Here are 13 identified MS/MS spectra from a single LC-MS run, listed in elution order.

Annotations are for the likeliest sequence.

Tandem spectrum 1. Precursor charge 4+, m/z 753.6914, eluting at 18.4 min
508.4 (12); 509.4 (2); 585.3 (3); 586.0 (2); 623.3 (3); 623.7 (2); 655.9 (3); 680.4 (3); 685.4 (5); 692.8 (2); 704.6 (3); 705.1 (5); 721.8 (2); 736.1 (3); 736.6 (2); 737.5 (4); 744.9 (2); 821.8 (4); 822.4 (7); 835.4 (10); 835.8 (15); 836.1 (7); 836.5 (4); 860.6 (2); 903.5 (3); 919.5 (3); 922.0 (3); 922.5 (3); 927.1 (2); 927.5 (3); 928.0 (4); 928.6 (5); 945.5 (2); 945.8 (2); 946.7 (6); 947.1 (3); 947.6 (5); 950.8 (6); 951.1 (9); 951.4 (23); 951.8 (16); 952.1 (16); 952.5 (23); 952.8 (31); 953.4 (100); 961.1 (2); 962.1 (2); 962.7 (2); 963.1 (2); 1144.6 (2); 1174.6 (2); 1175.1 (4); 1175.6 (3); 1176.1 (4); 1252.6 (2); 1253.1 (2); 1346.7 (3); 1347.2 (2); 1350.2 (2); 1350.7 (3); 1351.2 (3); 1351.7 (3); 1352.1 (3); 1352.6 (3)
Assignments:
mz,ion
508.4,y2
509.4,y2+i
623.3,y3
680.4,y4
737.5,b1
821.8,y17(2+)
822.4,y6
835.8,b19(3+)
919.5,y7
922.0,y19(2+)
1144.6,y10
Candidates, best first:
  (tmtpro)-K(tmtpro)K(tmtpro)AEGGGGGGRPGAPAAGDGK(tmtpro), good, 90%

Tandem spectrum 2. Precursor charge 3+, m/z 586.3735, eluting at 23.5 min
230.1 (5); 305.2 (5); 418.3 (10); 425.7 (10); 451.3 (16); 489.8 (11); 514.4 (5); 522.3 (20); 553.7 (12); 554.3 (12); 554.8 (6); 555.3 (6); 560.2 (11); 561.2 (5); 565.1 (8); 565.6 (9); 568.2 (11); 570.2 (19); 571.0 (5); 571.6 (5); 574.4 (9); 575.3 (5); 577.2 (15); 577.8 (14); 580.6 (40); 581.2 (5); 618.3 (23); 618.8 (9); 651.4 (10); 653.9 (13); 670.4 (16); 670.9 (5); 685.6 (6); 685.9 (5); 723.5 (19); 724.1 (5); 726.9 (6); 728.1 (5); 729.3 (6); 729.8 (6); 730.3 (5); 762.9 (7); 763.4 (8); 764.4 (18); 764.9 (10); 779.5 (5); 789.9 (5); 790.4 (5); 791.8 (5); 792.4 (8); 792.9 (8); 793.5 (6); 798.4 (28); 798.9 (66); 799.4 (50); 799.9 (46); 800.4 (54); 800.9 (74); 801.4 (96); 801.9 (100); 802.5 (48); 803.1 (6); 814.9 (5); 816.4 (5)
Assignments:
mz,ion
418.3,b1
425.7,b2(2+)
451.3,y1
489.8,b3(2+)
522.3,y2
554.3,b4(2+)
580.6,parent-18(3+)
618.3,b5(2+)
651.4,y3
653.9,b6(2+)
670.4,y6(2+)
779.5,y4
Candidates, best first:
  (tmtpro)-LK(tmtpro)QQEAK(tmtpro), good, 90%

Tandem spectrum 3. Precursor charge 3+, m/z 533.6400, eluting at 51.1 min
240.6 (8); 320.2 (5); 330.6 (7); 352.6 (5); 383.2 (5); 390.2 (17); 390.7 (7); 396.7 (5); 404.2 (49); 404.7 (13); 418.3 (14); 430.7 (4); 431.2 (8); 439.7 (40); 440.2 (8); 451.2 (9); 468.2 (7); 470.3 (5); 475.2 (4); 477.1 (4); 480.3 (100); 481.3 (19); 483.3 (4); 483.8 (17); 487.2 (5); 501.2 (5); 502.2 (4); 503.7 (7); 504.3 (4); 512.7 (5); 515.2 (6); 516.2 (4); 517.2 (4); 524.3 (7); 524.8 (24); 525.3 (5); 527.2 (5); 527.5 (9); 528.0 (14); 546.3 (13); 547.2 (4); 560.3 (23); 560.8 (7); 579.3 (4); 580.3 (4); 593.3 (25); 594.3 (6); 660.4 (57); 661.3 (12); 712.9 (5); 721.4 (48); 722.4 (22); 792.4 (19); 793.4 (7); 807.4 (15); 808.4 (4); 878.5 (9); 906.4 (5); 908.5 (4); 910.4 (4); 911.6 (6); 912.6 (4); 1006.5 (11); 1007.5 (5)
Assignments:
mz,ion
240.6,y4(2+)
383.2,y3
390.2,a1
396.7,y7(2+)
404.2,b4(2+)
418.3,b1
431.2,b5-18(2+) or b5-17(2+)
439.7,b5(2+)
470.3,y8(2+)
480.3,y4
481.3,y4+i
546.3,b2
547.2,b2+i
560.3,b7(2+)
593.3,y5
594.3,y5+i
660.4,b3
661.3,b3+i
712.9,b10(2+)
721.4,y6
722.4,y6+i
792.4,y7
793.4,y7+i
807.4,b4
808.4,b4+i
878.5,b5
1006.5,b6
1007.5,b6+i
Candidates, best first:
  (tmtpro)-LQNFAQLPAHR, firm, 99%

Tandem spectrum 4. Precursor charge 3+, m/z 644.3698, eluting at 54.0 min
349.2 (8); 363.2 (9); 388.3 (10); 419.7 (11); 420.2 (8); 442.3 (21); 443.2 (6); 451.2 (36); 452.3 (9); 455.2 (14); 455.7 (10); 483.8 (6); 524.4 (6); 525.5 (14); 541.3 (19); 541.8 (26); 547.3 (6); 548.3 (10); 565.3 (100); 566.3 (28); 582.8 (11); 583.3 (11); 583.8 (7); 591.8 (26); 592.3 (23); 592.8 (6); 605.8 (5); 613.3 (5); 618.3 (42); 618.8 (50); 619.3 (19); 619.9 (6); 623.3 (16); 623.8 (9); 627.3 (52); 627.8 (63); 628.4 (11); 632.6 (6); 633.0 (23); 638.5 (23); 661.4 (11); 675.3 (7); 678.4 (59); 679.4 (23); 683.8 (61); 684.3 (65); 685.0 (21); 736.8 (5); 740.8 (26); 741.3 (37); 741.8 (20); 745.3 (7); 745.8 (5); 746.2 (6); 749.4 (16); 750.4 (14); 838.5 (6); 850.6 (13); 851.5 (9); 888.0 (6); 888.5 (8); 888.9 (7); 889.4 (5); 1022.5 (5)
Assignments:
mz,ion
363.2,b3(2+)
419.7,b4(2+)
442.3,b1
443.2,b1+i
451.2,y1
452.3,y1+i
455.2,b5(2+)
541.3,b7(2+)
548.3,y2-17
565.3,y2
566.3,y2+i
582.8,b8-18(2+)
591.8,b8(2+)
618.3,b9-18(2+)
627.8,b9(2+)
638.5,parent-18(3+)
661.4,y3-17
678.4,y3
679.4,y3+i
684.3,b10(2+)
741.3,b11(2+)
745.3,y11(2+)
749.4,y4
838.5,b4
850.6,y5
851.5,y5+i
1022.5,y7
Candidates, best first:
  (tmtpro)-HPWIAGDTALNK(tmtpro), firm, 99%

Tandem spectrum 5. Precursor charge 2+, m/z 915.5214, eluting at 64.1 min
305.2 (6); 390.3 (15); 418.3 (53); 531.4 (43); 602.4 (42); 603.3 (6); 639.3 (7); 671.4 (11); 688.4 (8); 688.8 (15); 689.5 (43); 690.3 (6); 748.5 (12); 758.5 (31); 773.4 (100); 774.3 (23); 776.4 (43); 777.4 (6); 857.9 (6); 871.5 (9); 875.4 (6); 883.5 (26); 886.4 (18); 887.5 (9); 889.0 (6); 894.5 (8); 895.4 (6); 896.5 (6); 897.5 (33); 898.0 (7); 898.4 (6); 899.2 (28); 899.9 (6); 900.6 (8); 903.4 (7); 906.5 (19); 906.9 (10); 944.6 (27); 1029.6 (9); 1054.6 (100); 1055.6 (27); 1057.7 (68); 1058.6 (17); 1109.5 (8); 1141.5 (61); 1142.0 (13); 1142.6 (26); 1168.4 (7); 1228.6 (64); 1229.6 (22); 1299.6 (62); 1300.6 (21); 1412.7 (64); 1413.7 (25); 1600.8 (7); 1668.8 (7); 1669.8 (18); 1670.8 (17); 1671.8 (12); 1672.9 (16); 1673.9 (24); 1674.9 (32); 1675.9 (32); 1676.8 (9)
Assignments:
mz,ion
390.3,a1
418.3,b1
531.4,b2
602.4,b3
603.3,b3+i
671.4,b4-18
689.5,b4
690.3,b4+i
748.5,a5
758.5,b5-18
773.4,y8
774.3,y8+i
776.4,b5
777.4,b5+i
886.4,y9
887.5,y9+i
906.5,parent-18(2+)
944.6,b7
1054.6,y11
1055.6,y11+i
1057.7,b8
1058.6,b8+i
1141.5,y12
1228.6,y13
1229.6,y13+i
1299.6,y14
1300.6,y14+i
1412.7,y15
1413.7,y15+i
Candidates, best first:
  (tmtpro)-LLASSPALPSSGAQAR, good, 90%

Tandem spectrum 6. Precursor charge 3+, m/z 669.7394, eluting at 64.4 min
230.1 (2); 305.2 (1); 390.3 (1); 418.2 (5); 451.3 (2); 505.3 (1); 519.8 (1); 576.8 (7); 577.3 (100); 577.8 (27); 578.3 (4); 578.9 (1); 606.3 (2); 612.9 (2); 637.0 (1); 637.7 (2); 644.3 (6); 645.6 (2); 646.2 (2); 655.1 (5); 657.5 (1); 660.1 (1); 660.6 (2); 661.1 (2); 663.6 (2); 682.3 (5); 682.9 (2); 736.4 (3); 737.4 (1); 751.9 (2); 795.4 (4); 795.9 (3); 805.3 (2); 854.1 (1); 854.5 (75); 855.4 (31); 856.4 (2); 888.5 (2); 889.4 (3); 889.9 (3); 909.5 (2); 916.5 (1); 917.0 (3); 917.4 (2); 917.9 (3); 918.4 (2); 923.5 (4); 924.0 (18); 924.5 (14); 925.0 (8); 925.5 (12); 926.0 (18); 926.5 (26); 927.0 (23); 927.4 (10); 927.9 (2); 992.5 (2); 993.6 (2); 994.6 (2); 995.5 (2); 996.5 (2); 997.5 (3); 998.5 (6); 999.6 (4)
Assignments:
mz,ion
418.2,b1
577.3,b5(2+)
644.3,y6
682.3,b7(2+)
795.4,y12(2+)
854.5,y8
855.4,y8+i
917.0,b12(2+)
Candidates, best first:
  (tmtpro)-LSTK(tmtpro)DPLPTIASR, firm, 99%

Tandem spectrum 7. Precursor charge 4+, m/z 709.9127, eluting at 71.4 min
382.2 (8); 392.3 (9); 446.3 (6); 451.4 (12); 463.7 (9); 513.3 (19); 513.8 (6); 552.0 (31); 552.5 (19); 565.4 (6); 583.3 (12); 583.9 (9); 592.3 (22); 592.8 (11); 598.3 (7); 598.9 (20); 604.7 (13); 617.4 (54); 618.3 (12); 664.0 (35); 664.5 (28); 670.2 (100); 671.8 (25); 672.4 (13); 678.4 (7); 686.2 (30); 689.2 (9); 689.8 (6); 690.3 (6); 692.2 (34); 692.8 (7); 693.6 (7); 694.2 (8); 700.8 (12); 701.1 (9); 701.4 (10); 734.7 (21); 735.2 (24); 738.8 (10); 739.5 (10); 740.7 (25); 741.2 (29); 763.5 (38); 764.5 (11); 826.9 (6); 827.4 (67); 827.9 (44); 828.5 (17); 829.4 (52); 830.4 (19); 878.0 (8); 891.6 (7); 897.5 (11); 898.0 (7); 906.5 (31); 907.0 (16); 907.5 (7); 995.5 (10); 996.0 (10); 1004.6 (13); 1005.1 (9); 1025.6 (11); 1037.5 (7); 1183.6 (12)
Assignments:
mz,ion
382.2,y4(2+)
392.3,b1
451.4,y1
552.0,y9(3+)
592.3,b9(2+)
598.3,y5(2+)
617.4,b3
618.3,b3+i
670.2,y13(3+)
763.5,y4
764.5,y4+i
827.4,y9(2+)
829.4,b5
830.4,b5+i
878.0,y10(2+)
906.5,y11(2+)
1004.6,y13(2+)
1025.6,b7
1037.5,b14(2+)
1183.6,b9
Candidates, best first:
  (tmtpro)-SPQPDPVGTPTIFK(tmtpro)PQSK(tmtpro), firm, 99%

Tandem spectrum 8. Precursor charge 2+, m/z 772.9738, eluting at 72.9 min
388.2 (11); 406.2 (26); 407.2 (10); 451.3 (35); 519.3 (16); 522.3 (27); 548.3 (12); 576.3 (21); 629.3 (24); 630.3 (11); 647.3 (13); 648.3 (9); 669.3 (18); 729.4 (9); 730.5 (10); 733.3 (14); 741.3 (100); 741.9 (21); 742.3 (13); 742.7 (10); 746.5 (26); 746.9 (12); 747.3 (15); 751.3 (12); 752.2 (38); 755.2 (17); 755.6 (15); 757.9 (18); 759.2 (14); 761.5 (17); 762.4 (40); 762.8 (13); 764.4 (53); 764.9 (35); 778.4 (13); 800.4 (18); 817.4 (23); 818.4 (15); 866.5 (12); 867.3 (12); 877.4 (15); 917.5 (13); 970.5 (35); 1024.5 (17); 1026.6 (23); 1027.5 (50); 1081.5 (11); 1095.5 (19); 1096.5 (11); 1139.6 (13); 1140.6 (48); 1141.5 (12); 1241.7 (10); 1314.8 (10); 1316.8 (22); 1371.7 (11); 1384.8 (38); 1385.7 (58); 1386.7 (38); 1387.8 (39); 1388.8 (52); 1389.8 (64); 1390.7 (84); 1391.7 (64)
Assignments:
mz,ion
406.2,b1
519.3,b2
548.3,a3
576.3,b3
629.3,y6 or b4-18
647.3,b4
746.5,b5
764.4,parent-18(2+)
764.9,parent-17(2+)
817.4,b6
818.4,b6+i
1026.6,y11
1139.6,y12
Candidates, best first:
  (tmtpro)-TIGAVAVGQLGVR, good, 90%

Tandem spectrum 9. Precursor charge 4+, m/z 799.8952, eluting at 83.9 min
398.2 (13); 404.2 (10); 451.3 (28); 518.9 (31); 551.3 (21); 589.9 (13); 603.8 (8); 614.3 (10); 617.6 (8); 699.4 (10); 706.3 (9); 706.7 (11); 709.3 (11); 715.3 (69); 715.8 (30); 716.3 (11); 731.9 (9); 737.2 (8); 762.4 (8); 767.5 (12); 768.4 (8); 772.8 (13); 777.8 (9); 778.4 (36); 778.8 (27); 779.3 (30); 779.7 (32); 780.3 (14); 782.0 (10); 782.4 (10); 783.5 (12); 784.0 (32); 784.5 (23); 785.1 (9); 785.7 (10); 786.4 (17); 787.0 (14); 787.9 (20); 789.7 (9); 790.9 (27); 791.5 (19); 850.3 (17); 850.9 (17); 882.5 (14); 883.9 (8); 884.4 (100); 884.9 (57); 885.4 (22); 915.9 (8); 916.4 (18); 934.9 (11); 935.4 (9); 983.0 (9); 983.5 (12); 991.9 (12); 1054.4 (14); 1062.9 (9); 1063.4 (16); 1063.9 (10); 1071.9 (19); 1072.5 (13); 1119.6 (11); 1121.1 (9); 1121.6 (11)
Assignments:
mz,ion
404.2,b1
451.3,y1
551.3,b2
614.3,y2
715.3,y15(3+)
779.7,y10(2+)
882.5,b5
884.4,y12(2+)
934.9,y13(2+)
983.5,b6
991.9,y14(2+)
1054.4,b7
Candidates, best first:
  (tmtpro)-VM(ox)PFSTAC(cam)NTPLSNFESHQNYK(tmtpro), firm, 99%

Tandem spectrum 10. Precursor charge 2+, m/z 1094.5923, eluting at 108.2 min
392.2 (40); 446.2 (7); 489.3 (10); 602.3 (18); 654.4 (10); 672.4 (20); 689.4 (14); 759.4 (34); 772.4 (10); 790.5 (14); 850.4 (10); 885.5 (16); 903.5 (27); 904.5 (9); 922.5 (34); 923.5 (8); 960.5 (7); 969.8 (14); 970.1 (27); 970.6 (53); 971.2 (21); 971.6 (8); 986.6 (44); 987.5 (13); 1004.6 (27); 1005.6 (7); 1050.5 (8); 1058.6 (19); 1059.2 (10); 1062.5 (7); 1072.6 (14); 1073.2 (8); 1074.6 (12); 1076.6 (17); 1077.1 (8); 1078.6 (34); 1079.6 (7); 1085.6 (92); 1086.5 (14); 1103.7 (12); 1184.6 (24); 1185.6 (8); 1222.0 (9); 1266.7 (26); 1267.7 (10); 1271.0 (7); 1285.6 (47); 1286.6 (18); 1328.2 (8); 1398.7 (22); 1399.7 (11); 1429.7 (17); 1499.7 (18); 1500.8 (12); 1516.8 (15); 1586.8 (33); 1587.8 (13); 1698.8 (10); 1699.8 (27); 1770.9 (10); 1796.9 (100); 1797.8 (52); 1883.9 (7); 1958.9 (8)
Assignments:
mz,ion
392.2,b1
446.2,y4
489.3,b2
602.3,b3
654.4,y6-18
672.4,y6
689.4,b4
759.4,y7
772.4,b5-18
790.5,b5
850.4,y15(2+)
885.5,b6-18
903.5,b6
904.5,b6+i
922.5,y8
923.5,y8+i
986.6,b7-18
987.5,b7-18+i
1004.6,b7
1005.6,b7+i
1103.7,b8
1184.6,y10
1185.6,y10+i
1266.7,b9
1267.7,b9+i
1285.6,y11
1286.6,y11+i
1398.7,y12
1399.7,y12+i
1429.7,b10
1499.7,y13
1500.8,y13+i
1516.8,b11
1586.8,y14
1587.8,y14+i
1699.8,y15
1796.9,y16
1797.8,y16+i
Candidates, best first:
  (tmtpro)-SPLSTLTVYYSPETIGR, firm, 99%

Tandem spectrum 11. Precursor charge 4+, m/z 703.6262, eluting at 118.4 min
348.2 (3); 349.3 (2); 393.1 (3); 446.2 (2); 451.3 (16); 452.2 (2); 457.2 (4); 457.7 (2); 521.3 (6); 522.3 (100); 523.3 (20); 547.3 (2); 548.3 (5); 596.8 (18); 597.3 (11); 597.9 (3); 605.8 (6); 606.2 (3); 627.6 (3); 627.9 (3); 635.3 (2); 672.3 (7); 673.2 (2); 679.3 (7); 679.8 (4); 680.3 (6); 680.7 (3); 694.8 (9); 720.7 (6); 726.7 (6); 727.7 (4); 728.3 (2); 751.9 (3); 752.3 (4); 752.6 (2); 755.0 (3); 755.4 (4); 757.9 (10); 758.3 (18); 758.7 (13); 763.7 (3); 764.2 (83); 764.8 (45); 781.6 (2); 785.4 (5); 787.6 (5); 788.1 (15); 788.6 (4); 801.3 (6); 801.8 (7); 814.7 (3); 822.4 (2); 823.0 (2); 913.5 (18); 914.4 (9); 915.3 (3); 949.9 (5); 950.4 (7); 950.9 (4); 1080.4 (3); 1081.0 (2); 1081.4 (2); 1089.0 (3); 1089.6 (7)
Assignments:
mz,ion
451.3,y1
452.2,y1+i
522.3,y2
523.3,y2+i
635.3,y3
672.3,b3
673.2,b3+i
785.4,b4
801.3,y12(2+)
913.5,b5
914.4,b5+i
949.9,y15(2+)
Candidates, best first:
  (tmtpro)-GYFIQPTVFGDVQDGM(ox)TIAK(tmtpro), good, 90%

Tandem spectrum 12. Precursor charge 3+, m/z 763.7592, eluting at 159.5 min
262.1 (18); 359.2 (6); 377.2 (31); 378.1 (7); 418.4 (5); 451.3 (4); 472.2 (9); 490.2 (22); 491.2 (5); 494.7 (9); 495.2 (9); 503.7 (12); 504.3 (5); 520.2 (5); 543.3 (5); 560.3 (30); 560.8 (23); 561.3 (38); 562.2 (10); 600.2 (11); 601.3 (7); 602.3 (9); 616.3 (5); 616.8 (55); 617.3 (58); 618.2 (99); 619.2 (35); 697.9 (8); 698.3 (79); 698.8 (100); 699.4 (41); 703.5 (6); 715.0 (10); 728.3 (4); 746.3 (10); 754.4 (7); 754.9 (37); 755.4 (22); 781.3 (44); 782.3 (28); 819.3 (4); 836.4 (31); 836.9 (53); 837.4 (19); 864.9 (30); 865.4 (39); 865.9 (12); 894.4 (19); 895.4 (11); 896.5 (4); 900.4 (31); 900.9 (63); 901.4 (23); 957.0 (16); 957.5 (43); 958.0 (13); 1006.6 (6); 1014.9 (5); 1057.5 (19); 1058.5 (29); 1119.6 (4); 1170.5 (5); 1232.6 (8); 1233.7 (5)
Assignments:
mz,ion
262.1,y2
359.2,y3-18
377.2,y3
378.1,y3+i
418.4,b1
472.2,y4-18
490.2,y4
491.2,y4+i
520.2,y9-18(2+)
543.3,y5-18
561.3,y5
562.2,y5+i
600.2,y6-18
602.3,b3
617.3,b9(2+)
618.2,y6
619.2,y6+i
697.9,y12-18(2+)
698.8,b10(2+)
703.5,b4
754.9,b11(2+)
781.3,y7
782.3,y7+i
836.9,b12(2+)
865.4,b13(2+)
894.4,y8
895.4,y8+i
900.4,b14(2+)
957.5,b15(2+)
1006.6,b7
1057.5,y9
1058.5,b17(2+)
1119.6,b8
1170.5,y10
1232.6,b9
1233.7,b9+i
Candidates, best first:
  (tmtpro)-IALTSSELLYIYGALDSR, firm, 99%

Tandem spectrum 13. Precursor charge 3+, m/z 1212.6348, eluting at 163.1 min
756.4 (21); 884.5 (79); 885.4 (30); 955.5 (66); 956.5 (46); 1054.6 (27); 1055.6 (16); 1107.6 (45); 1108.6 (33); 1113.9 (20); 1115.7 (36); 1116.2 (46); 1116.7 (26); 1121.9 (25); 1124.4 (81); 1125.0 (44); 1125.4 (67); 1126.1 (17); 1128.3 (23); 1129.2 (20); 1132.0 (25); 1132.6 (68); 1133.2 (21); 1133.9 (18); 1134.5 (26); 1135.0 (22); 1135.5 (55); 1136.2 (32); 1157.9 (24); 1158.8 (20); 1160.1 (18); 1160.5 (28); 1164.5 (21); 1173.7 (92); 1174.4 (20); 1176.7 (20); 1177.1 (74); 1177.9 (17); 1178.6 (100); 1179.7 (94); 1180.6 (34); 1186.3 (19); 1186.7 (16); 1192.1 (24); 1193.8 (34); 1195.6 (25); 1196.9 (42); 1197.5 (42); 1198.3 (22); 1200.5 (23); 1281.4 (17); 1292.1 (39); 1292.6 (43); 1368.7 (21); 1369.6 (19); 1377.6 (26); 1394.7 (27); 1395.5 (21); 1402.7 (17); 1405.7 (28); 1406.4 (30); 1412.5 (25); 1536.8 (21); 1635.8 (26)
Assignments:
mz,ion
756.4,y4
884.5,y6
885.4,y6+i
955.5,y7
956.5,y7+i
1054.6,y8
1055.6,y8+i
1107.6,b8 or y19(2+)
1134.5,b19(2+)
1160.5,b9-18
1178.6,b9
1179.7,b9+i
1192.1,b20(2+)
1292.1,b22(2+)
1368.7,y11
1369.6,y11+i
1405.7,b25(2+) or b11-17
1635.8,y14-17
Candidates, best first:
  (tmtpro)-VSM(ox)ELGGLAPFIVFDSANVDQAVAGAM(ox)ASK(tmtpro), good, 90%

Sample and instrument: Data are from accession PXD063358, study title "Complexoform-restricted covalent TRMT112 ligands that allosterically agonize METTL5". Organism of origin: Homo sapiens. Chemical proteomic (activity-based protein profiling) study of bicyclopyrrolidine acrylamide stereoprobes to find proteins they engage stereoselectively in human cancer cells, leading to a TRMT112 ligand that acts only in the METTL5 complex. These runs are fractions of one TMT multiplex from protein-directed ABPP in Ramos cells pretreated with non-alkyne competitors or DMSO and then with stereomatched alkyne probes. Sample details: strain: Ramos; material: cells; extract: streptavidin enrichment of probe-labelled proteins (protein-directed ABPP); method: TMT multiplex, MS3, Orbitrap; multiplexed conditions: DMSO or competitors FWG-1A, FWG-1B, FWG-2A, FWG-2B (50 µM, 3 h) followed by alkyne probes FWG-3A, FWG-3B, FWG-4A, FWG-4B (10 µM, 1 h); fraction: 09. Proteins were digested with trypsin. Fragmentation used: CID. Fragment masses are of low resolution, good to about 0.5 m/z.